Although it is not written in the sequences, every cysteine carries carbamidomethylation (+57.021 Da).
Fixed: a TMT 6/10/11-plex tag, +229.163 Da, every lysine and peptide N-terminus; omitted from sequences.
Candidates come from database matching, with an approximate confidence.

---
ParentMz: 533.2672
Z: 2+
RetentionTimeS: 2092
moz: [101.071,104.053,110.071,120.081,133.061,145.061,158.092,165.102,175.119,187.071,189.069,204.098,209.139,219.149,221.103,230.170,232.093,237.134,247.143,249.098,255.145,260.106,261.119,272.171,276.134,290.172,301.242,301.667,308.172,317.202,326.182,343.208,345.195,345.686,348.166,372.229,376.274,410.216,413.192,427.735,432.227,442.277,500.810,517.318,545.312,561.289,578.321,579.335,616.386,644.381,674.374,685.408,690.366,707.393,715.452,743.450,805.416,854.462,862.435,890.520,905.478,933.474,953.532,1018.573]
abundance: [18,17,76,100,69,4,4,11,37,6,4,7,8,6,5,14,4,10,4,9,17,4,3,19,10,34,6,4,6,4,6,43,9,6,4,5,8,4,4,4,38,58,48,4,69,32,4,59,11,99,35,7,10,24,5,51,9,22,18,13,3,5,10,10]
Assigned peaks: immonium M (104.053), y1 (133.061), y2-NH3 (187.071), y2 (204.098), whole tag (230.170), y3 (261.119), b3 (561.289), b4 (674.374), b5 (805.416), b6 (862.435), a7 (905.478), b7 (933.474)
First choice: MAEIMGAN, 0.98
Molecular formula: C41[13C]4H77N10[15N]O14S2; Precursor mass error: +0.1 ppm; Bonds covered: 5 of 7; Protein: Iron-containing alcohol dehydrogenase (DQK91_21595, A0A6P1Z9T4); Protein's organism: Oceanidesulfovibrio marinus; Termini: one end was not made by the enzyme; Order taken from the database: M1-E3

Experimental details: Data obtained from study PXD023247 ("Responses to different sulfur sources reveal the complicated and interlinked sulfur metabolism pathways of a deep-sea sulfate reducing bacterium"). Material from Oceanidesulfovibrio marinus was analysed. Conditions of this sample: run type: fraction series; strain: CS1; material: cells. The peptides result from digestion with trypsin. The peptide ions were fragmented by HCD; the mass spectrometer was Q Exactive Plus.